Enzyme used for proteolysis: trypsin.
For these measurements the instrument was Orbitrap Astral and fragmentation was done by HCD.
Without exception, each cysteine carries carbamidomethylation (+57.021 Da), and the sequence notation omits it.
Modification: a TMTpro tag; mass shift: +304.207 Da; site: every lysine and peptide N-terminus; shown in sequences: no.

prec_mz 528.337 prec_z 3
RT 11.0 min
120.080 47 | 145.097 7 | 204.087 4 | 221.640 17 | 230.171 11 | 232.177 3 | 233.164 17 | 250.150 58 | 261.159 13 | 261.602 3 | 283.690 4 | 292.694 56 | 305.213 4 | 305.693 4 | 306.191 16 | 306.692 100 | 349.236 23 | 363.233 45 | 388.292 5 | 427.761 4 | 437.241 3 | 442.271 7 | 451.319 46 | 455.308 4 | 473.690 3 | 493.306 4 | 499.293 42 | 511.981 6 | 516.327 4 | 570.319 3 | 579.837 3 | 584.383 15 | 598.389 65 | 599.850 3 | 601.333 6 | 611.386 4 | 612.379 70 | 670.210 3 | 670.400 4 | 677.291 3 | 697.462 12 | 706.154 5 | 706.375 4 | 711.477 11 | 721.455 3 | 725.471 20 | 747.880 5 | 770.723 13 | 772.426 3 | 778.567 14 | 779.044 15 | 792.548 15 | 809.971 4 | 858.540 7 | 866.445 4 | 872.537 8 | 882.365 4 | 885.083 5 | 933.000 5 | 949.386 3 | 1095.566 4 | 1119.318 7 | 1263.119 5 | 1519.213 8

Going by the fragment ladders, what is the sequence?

The uncharged mass of the precursor at m/z 528.337 (3+) is 1581.989 Da.

y ladder as read from the C-terminus, with water plus a proton (19.018) as the base:
y1 451.319: +432.301 = K(+304.21)
y2 598.389: +147.070 = F
y3 711.477: +113.088 = L/I
y4 858.540: +147.063 = F
Beyond the last y ion, up to the whole peptide (MH+): 724.46 = an open gap

Here is the b series, read from the N-terminus and starting from a proton (1.007):
b1 442.271: +441.264 = H with the terminal +304.21
b2 499.293: +57.022 = G
b3 612.379: +113.086 = L/I
b4 725.471: +113.092 = L/I
b5 872.537: +147.066 = F
MH+ minus water minus the last b ion: 692.45 = an open gap

Match = HGLIFLFK, mass (calc.) = 1581.989 Da. Note that the steps do not separate L from I.

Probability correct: 0.99
Matched peaks: 120.08 is F immonium | 221.64 is b1²⁺ | 233.16 is internal-IF-CO | 250.15 is b2²⁺ | 261.16 is internal-IF | 305.21 is whole tag | 306.69 is b3²⁺ | 363.23 is b4²⁺ | 427.76 is b5-H2O²⁺ | 442.27 is b1 | 451.32 is y1 | 493.31 is b6²⁺ | 499.29 is b2 | 584.38 is a3 | 598.39 is y2 | 612.38 is b3 | 697.46 is a4 | 711.48 is y3 | 725.47 is b4 | 858.54 is y4 | 872.54 is b5